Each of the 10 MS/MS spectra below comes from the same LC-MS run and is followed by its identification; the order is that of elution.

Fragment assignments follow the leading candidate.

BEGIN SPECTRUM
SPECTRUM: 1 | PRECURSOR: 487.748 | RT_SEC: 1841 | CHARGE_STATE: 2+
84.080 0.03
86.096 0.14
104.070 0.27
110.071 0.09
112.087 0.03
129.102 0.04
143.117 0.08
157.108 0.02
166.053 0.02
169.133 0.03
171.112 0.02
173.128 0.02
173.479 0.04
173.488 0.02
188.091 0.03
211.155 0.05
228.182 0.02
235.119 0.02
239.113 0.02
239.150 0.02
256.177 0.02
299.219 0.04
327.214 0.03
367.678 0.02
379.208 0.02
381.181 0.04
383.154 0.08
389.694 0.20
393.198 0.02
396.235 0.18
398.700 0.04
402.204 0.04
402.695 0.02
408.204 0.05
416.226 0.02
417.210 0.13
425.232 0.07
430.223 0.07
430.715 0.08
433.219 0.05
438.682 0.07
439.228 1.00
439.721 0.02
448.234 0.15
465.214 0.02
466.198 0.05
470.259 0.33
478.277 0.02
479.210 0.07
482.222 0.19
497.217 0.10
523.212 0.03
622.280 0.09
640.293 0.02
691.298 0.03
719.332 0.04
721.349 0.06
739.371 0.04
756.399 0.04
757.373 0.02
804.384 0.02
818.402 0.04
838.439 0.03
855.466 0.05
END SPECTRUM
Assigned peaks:
166.053,y1 +M[+15.9949]
497.217,y4 +PPH
691.298,y6 +GH
804.384,y7 +L
402.695,y7++
171.112,b2 +GL
478.277,b5 +LGH
239.113,y2-CH4SO
433.219,y4-CH4SO
479.210,y4-H2O
143.117,a2
86.096,imm. L/I
110.071,imm. H
First choice: GLLGHPPHM[+15.9949]
Certainty: 90%

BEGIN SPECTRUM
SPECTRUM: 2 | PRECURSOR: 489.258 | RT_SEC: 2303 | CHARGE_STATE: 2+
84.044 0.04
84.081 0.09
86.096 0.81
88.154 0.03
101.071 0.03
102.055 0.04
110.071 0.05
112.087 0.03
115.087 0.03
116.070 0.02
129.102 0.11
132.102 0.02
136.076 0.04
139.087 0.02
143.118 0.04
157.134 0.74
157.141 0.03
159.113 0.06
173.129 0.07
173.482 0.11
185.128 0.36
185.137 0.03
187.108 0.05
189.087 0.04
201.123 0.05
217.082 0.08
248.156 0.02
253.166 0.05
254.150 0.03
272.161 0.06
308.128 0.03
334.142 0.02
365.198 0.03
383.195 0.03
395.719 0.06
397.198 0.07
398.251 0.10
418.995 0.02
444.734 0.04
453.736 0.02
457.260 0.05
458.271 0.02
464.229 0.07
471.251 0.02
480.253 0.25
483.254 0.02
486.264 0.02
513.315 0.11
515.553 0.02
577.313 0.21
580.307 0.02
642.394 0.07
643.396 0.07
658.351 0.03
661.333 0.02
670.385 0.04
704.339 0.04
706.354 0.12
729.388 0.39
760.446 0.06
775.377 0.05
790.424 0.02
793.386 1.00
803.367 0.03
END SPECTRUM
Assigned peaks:
308.128,y3 +AM[+15.9949]A
464.229,y4 +R
577.313,y5 +L
706.354,y6 +E
793.386,y7 +S
397.198,y7++
453.736,y8++ +L
185.128,b2 +AL
272.161,b3 +S
670.385,b6 +ELR
444.734,b8++ +AM[+15.9949]
513.315,y5-CH4SO
729.388,y7-CH4SO
775.377,y7-H2O
365.198,y7-CH4SO++
254.150,b3-H2O
383.195,b4-H2O
157.134,a2
642.394,a6
457.260,p-CH4SO++
480.253,p-H2O++
173.129,LS-CO internal
189.087,SE-CO internal
201.123,LS internal
217.082,SE internal
486.264,SELR internal
84.044,imm. E-H2O
86.096,imm. L/I
102.055,imm. E
112.087,imm. R-NH3
First choice: ALSELRAM[+15.9949]A
Certainty: 99%

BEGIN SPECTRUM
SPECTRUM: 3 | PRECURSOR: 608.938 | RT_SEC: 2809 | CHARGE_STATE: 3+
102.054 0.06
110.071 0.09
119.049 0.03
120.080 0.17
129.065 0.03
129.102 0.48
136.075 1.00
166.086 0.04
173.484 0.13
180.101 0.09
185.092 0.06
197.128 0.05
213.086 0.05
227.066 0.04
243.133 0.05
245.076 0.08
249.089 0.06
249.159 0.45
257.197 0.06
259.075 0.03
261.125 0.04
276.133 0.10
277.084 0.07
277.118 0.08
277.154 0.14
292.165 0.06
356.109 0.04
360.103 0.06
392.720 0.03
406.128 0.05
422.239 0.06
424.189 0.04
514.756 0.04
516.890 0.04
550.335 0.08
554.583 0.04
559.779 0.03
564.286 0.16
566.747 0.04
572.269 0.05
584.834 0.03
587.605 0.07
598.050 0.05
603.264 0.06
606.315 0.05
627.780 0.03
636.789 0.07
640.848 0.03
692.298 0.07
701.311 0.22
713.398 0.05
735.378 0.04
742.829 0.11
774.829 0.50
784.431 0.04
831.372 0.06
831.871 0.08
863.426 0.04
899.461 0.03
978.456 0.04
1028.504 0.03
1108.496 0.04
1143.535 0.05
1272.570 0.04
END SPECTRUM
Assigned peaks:
166.086,y1 +F
422.239,y3 +KQ
550.335,y4 +K
713.398,y5 +Y
784.431,y6 +A
392.720,y6++
899.461,y7 +D
1028.504,y8 +E
514.756,y8++
1143.535,y9 +D
572.269,y9++
1272.570,y10 +E
636.789,y10++
701.311,y11++ +E
774.829,y12++ +M[+15.9949]
516.890,y12+++
831.372,y13++ +L
554.583,y13+++
277.154,b2 +YL
424.189,b3 +M[+15.9949]
276.133,y2-H2O
277.118,y2-NH3
627.780,y10-H2O++
742.829,y12-CH4SO++
249.159,a2
587.605,p-CH4SO+++
603.264,p-NH3+++
227.066,ED-H2O internal
245.076,ED internal
249.089,M[+15.9949]E-CO internal
257.197,KK internal
259.075,M[+15.9949]E-H2O internal
261.125,LM[+15.9949] internal
277.084,M[+15.9949]E internal
292.165,YK internal
360.103,DED internal
406.128,M[+15.9949]EE internal
102.054,imm. E
120.080,imm. F
136.075,imm. Y
831.871,y13++ M+1
First choice: YLM[+15.9949]EEDEDAYKKQF
Certainty: 99%

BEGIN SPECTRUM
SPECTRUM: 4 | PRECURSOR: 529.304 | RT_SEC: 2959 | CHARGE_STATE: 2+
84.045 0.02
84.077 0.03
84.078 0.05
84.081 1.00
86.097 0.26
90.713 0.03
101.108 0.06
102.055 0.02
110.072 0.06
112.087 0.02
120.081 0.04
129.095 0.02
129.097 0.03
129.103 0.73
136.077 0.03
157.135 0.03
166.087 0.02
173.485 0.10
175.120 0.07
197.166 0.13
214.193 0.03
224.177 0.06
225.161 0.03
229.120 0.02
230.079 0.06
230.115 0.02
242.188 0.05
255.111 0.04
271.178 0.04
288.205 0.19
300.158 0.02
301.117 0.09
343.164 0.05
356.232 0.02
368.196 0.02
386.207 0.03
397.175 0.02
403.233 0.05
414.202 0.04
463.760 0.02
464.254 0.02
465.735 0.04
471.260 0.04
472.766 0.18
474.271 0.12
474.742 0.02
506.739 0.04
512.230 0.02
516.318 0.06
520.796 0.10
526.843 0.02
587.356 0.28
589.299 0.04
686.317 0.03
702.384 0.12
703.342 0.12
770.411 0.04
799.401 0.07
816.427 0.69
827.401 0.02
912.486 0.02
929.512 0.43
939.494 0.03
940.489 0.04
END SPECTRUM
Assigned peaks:
288.205,y2 +RL
403.233,y3 +D
516.318,y4 +L
587.356,y5 +A
702.384,y6 +D
816.427,y7 +N
929.512,y8 +L
242.188,b2 +KL
356.232,b3 +N
471.260,b4 +D
770.411,b7 +ALD
463.760,b8++ +R
271.178,y2-NH3
386.207,y3-NH3
799.401,y7-NH3
912.486,y8-NH3
224.177,b2-H2O
225.161,b2-NH3
101.108,a1
214.193,a2
520.796,p-NH3++
229.120,LD internal
230.079,ND internal
300.158,DAL internal
301.117,NDA internal
343.164,LND internal
414.202,LNDA internal
84.081,imm. K-NH3
86.097,imm. L/I
112.087,imm. R-NH3
First choice: KLNDALDRL
Certainty: 99%

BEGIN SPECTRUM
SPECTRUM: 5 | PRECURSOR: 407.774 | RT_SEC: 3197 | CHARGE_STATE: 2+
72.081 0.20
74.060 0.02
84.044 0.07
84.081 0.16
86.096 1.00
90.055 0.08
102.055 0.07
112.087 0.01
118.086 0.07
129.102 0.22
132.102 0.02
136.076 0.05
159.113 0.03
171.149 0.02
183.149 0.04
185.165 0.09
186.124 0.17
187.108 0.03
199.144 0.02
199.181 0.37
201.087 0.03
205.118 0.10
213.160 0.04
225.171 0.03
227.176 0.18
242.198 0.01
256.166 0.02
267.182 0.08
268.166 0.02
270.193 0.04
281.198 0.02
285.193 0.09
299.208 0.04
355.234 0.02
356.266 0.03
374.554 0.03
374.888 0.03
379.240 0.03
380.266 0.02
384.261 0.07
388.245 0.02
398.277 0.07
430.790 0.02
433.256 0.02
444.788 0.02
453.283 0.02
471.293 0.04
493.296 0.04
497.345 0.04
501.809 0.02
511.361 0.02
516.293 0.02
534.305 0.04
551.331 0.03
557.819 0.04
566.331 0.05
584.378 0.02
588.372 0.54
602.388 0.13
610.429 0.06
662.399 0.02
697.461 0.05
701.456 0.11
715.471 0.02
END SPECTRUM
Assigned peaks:
118.086,y1 +V
205.118,y2 +S
588.372,y6
701.456,y7 +L
227.176,b2 +LL
511.361,b5 +GKV
610.429,b6 +V
697.461,b7 +S
187.108,y2-H2O
199.181,a2
171.149,VV-CO internal
186.124,GK internal
199.144,VV internal
285.193,GKV internal
299.208,LGK internal
384.261,GKVV internal
398.277,LGKV internal
72.081,imm. V
84.081,imm. K-NH3
86.096,imm. L/I
First choice: LLGKVVSV
Certainty: 95%

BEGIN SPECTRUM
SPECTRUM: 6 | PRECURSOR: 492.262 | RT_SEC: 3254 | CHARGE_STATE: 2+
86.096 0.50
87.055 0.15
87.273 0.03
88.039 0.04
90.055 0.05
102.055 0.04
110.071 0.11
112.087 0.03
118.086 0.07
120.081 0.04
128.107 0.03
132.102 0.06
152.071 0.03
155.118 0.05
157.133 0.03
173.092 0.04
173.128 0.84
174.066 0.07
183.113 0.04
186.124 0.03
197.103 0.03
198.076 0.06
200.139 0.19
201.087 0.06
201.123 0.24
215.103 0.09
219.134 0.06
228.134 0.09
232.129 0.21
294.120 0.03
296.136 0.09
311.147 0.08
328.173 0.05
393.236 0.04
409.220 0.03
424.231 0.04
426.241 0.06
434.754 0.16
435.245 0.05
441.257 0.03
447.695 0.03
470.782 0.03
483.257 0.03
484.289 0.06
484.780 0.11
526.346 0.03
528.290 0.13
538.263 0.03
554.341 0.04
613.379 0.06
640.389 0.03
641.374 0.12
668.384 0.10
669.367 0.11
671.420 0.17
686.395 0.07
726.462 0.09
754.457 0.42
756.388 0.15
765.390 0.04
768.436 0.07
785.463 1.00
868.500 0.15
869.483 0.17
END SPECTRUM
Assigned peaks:
132.102,y1 +L
219.134,y2 +S
756.388,y7
435.245,y8++ +L
228.134,b2 +NL
765.390,b7
201.123,y2-H2O
87.055,a1
200.139,a2
483.257,p-H2O++
296.136,SAH internal
409.220,LSAH internal
86.096,imm. L/I
102.055,imm. E
110.071,imm. H
First choice: NLSAHIESL
Certainty: 98%

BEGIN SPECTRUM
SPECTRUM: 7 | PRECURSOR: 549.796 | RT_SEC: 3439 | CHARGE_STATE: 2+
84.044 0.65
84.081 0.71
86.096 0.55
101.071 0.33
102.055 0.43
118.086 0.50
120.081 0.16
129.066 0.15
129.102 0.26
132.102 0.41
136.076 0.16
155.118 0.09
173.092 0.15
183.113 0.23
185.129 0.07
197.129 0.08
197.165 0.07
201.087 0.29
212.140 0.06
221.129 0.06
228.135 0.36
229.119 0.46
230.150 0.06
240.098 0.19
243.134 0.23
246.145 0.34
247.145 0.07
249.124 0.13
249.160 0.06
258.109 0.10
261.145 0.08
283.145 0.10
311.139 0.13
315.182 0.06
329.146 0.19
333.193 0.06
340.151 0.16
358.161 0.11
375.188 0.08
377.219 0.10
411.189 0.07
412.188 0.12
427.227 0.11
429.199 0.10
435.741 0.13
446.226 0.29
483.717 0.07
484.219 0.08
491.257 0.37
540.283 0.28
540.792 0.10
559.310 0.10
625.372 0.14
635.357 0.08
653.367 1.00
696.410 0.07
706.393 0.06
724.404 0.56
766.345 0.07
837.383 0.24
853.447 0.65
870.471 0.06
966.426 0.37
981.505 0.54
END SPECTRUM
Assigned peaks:
118.086,y1 +V
246.145,y2 +Q
375.188,y3 +E
446.226,y4 +A
559.310,y5 +I
230.150,b2 +KT
377.219,b3 +F
540.283,b4 +Y
653.367,b5 +I
724.404,b6 +A
853.447,b7 +E
427.227,b7++
981.505,b8 +Q
491.257,b8++
228.135,y2-H2O
229.119,y2-NH3
358.161,y3-NH3
429.199,y4-NH3
212.140,b2-H2O
635.357,b5-H2O
706.393,b6-H2O
625.372,a5
696.410,a6
540.792,p-H2O++
173.092,AE-CO internal
185.129,IA internal
201.087,AE internal
221.129,TF-CO internal
240.098,EQ-H2O internal
249.124,TF internal
258.109,EQ internal
283.145,FY-CO internal
311.139,FY internal
329.146,AEQ internal
412.188,TFY internal
84.044,imm. E-H2O
84.081,imm. K-NH3
86.096,imm. L/I
101.071,imm. Q
102.055,imm. E
120.081,imm. F
136.076,imm. Y
First choice: KTFYIAEQV
Certainty: 99%

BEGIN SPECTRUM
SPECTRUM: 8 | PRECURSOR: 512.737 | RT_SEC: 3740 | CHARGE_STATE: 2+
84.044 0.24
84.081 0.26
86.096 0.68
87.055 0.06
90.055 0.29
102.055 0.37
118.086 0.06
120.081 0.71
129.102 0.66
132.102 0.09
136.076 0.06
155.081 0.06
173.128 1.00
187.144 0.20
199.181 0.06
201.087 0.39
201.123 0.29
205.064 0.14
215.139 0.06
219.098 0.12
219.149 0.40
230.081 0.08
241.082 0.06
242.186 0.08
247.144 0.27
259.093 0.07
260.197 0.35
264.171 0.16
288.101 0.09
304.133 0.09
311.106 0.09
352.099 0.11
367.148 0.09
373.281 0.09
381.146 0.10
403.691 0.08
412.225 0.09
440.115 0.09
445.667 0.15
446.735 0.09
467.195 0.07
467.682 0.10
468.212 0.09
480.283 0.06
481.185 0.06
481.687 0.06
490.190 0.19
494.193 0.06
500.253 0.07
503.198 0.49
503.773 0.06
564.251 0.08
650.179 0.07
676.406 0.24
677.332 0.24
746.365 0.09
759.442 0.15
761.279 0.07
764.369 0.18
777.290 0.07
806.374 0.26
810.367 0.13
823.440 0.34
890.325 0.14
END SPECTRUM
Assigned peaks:
90.055,y1 +A
219.098,y2 +E
311.106,b2 +YM[+15.9949]
467.195,b4 +VG
564.251,b5 +P
677.332,b6 +I
806.374,b7 +E
201.087,y2-H2O
500.253,b5-CH4SO
84.044,imm. E-H2O
86.096,imm. L/I
102.055,imm. E
136.076,imm. Y
First choice: YM[+15.9949]VGPIEEA
Certainty: 99%

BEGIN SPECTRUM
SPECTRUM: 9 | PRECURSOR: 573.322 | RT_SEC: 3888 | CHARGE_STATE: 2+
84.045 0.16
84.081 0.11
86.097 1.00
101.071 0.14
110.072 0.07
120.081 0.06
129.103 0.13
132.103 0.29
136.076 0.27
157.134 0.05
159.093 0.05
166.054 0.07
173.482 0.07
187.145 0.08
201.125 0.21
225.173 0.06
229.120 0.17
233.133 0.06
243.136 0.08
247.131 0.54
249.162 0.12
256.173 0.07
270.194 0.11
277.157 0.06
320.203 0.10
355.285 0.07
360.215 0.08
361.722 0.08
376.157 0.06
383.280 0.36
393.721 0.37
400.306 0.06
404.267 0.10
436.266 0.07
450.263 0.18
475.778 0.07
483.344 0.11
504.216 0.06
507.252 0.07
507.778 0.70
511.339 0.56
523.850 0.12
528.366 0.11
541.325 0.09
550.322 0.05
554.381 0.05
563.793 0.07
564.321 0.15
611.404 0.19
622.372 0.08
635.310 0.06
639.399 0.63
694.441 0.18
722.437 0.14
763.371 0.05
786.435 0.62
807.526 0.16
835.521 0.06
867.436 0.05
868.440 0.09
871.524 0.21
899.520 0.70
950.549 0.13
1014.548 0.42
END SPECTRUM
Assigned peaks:
132.103,y1 +I
247.131,y2 +D
360.215,y3 +I
507.252,y4 +M[+15.9949]
635.310,y5 +Q
763.371,y6 +Q
270.194,b2 +RL
383.280,b3 +L
511.339,b4 +Q
256.173,b4++
639.399,b5 +Q
320.203,b5++
786.435,b6 +M[+15.9949]
393.721,b6++
899.520,b7 +I
450.263,b7++
1014.548,b8 +D
507.778,b8++
229.120,y2-H2O
622.372,b5-NH3
722.437,b6-CH4SO
835.521,b7-CH4SO
950.549,b8-CH4SO
355.285,a3
483.344,a4
611.404,a5
871.524,a7
541.325,p-CH4SO++
564.321,p-H2O++
376.157,M[+15.9949]ID internal
504.216,QM[+15.9949]ID internal
84.045,imm. Q-NH3
86.097,imm. L/I
101.071,imm. Q
First choice: RLLQQM[+15.9949]IDI
Certainty: 99%

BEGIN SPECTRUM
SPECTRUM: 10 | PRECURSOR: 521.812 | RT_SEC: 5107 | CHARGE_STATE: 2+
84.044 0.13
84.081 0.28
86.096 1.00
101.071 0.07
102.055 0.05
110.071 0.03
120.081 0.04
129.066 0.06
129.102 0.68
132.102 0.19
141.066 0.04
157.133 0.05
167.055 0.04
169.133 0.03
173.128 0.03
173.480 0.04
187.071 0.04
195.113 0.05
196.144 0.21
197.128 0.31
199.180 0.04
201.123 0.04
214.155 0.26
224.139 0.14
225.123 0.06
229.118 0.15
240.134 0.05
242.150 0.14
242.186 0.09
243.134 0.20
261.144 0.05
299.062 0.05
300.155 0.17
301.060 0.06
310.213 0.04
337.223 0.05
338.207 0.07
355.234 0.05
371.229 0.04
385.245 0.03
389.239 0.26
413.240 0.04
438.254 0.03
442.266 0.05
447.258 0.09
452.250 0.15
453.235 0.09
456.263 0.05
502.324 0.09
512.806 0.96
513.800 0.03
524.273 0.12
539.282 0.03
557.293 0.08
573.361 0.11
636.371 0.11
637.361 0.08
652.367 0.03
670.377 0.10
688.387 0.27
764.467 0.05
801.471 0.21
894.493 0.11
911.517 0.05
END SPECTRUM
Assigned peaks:
132.102,y1 +L
261.144,y2 +E
389.239,y3 +K
502.324,y4 +L
573.361,y5 +A
688.387,y6 +D
801.471,y7 +I
242.150,b2 +QL
355.234,b3 +I
911.517,b8
456.263,b8++
243.134,y2-H2O
371.229,y3-H2O
670.377,y6-H2O
224.139,b2-H2O
225.123,b2-NH3
337.223,b3-H2O
338.207,b3-NH3
452.250,b4-H2O
453.235,b4-NH3
524.273,b5-NH3
636.371,b6-H2O
637.361,b6-NH3
764.467,b7-H2O
894.493,b8-NH3
447.258,b8-H2O++
101.071,a1
214.155,a2
512.806,p-H2O++
187.071,DA internal
201.123,ID-CO internal
229.118,ID internal
242.186,LK internal
300.155,IDA internal
413.240,LIDA internal
442.266,ALKE internal
84.044,imm. E-H2O
84.081,imm. K-NH3
86.096,imm. L/I
102.055,imm. E
First choice: QLIDALKEL
Certainty: 99%

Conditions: Origin (species): Homo sapiens. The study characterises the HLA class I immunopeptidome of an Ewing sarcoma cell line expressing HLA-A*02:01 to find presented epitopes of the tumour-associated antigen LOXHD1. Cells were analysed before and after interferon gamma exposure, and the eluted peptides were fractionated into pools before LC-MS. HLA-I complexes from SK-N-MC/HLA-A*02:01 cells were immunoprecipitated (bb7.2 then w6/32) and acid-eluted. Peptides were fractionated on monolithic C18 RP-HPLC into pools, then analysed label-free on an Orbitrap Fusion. The sample: run type: fraction series; strain: SK-N-MC expressing HLA-A*02:01; material: cells; health: Ewing sarcoma; treatment: interferon gamma; dose: 100 IU/mL; time: 24 h; extract: HLA class I peptides (bb7.2 immunoprecipitation); fraction: 9. Digestion protocol: none (no protease). Fragmentation by HCD; spectra measured on Orbitrap Fusion.